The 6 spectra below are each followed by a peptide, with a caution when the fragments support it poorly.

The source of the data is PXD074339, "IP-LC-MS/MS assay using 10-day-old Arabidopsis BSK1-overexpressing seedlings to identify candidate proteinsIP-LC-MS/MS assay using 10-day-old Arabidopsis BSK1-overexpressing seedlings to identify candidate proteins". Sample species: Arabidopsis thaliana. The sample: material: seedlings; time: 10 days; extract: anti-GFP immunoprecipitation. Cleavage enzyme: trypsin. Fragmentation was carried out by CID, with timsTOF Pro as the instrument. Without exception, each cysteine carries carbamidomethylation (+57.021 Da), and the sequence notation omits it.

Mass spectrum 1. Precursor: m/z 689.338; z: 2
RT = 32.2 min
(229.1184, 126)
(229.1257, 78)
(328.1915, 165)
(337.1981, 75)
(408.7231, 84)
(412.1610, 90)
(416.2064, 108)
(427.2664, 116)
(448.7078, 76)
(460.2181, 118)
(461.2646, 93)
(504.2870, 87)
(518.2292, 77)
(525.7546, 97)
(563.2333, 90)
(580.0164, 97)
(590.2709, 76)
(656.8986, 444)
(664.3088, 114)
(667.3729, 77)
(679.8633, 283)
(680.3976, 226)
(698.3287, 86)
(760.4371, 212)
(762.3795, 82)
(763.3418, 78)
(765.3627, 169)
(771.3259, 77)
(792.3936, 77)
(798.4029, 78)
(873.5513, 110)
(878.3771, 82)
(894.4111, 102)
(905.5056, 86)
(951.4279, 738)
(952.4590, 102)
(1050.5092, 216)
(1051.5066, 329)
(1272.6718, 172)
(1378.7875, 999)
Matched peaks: 504.2870 -> y4, 664.3088 -> y5 +C, 765.3627 -> y6 +T, 894.4111 -> y7 +E, 951.4279 -> y8 +G, 1050.5092 -> y9 +V, 525.7546 -> y9^2, 229.1184 -> b2 +DI, 328.1915 -> b3 +V, 427.2664 -> b4 +V
What it could be:
1. DIVVGETCSELR | 99%
Monoisotopic mass: 1376.6606 Da | Bonds covered: 7 of 11

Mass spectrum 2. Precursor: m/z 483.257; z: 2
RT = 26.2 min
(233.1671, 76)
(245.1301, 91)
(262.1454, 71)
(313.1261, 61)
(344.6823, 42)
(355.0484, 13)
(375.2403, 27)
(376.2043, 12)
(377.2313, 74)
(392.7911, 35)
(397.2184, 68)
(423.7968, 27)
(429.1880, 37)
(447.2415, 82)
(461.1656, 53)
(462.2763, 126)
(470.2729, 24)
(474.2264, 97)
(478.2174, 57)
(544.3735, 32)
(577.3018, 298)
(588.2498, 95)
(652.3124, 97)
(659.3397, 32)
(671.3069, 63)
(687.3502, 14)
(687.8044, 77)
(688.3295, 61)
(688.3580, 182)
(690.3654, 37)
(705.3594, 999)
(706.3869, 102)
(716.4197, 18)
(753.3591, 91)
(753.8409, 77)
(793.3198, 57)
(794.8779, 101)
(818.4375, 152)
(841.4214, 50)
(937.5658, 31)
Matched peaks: 375.2403 -> y3 +LSR, 462.2763 -> y4 +S, 577.3018 -> y5 +D, 705.3594 -> y6 +Q, 818.4375 -> y7 +L, 245.1301 -> y2-NH3, 687.3502 -> y6-H2O, 688.3295 -> y6-NH3, 233.1671 -> a2
What it could be:
1. FLQDSLSR | 99%
Monoisotopic mass: 964.4978 Da | Bonds covered: 5 of 7

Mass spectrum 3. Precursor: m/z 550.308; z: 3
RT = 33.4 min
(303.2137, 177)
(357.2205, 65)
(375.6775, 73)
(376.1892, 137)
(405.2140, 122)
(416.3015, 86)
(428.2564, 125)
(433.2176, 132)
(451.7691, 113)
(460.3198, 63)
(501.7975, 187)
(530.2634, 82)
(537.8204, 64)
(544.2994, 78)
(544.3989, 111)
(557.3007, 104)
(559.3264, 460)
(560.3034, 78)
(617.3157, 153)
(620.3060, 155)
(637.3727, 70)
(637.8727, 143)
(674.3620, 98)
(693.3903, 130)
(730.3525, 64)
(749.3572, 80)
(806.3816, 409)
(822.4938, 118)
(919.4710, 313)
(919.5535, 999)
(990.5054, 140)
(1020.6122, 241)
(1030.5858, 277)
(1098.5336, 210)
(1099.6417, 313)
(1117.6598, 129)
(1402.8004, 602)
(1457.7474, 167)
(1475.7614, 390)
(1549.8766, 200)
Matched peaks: 303.2137 -> y2 +KR, 416.3015 -> y3 +I, 544.3989 -> y4 +K, 822.4938 -> y6 +YD, 919.5535 -> y7 +P, 1117.6598 -> y9 +PT, 559.3264 -> y9^2, 637.3727 -> y11^2 +GV, 1402.8004 -> y12 +E, 376.1892 -> b3 +VFE, 433.2176 -> b4 +G, 990.5054 -> b9, 617.3157 -> b11^2 +DK, 451.7691 -> y7-NH3^2, 501.7975 -> y8-H2O^2, 1099.6417 -> y9-H2O, 693.3903 -> y12-NH3^2, 405.2140 -> a4
What it could be:
1. VFEGVPTPYDKIKR | 99%
Monoisotopic mass: 1647.8984 Da | Bonds covered: 10 of 13

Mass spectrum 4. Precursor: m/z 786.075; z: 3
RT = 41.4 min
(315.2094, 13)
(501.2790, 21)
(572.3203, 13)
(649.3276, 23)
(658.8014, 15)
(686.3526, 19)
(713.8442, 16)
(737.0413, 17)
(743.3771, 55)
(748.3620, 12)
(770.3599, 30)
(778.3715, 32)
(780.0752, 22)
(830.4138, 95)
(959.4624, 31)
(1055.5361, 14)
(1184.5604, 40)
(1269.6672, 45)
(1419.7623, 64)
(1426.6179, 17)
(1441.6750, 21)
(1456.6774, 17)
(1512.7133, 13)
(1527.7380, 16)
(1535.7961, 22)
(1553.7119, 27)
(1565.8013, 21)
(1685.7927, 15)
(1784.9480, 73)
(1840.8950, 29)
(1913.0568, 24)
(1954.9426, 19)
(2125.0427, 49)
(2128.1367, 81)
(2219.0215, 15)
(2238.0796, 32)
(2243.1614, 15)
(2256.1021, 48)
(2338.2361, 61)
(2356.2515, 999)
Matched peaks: 1419.7623 -> y14, 1784.9480 -> y17 +HID, 1913.0568 -> y18 +K, 2128.1367 -> y20 +SQ, 2243.1614 -> y21 +D, 572.3203 -> b5, 1535.7961 -> b14-H2O, 780.0752 -> p-H2O^3, 2356.2515 -> p
What it could be:
1. LDSQKHIDFALTSPFGGGRPGR | 60%

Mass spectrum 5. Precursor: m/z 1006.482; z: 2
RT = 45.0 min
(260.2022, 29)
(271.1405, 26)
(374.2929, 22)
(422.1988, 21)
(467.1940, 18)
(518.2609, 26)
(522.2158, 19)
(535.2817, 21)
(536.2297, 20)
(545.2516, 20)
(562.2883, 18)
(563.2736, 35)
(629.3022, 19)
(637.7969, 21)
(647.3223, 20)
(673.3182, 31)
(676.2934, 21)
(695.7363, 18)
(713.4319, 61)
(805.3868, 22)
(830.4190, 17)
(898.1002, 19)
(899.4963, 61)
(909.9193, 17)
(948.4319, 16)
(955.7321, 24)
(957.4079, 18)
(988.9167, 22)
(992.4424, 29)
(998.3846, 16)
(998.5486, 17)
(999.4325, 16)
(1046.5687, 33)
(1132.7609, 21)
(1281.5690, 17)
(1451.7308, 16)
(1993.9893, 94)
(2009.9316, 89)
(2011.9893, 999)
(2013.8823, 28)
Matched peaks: 713.4319 -> y6, 899.4963 -> y8 +GE, 1046.5687 -> y9 +F
What it could be:
1. FGSNGVETSSFGEPNEILK | 60%

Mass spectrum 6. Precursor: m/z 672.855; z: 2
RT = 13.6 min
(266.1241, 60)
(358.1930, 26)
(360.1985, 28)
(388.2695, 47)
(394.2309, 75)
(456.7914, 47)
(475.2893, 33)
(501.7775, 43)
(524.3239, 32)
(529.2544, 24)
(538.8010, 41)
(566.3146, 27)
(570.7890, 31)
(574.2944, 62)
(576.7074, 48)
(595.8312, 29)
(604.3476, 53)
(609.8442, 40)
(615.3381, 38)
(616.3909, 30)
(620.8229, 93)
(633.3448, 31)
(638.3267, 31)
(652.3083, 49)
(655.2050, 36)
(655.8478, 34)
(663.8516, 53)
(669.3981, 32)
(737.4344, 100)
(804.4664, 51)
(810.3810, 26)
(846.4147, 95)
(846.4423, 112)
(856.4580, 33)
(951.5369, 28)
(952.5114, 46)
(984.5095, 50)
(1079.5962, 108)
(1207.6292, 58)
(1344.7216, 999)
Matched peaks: 1079.5962 -> y9, 1207.6292 -> y10 +Q, 266.1241 -> b2 +HQ, 529.2544 -> b9^2, 633.3448 -> y5-NH3, 360.1985 -> y6-H2O^2, 663.8516 -> p-H2O^2
What it could be:
1. HQKVDSQAYLR | 90%
Monoisotopic mass: 1343.6946 Da | Bonds covered: 3 of 10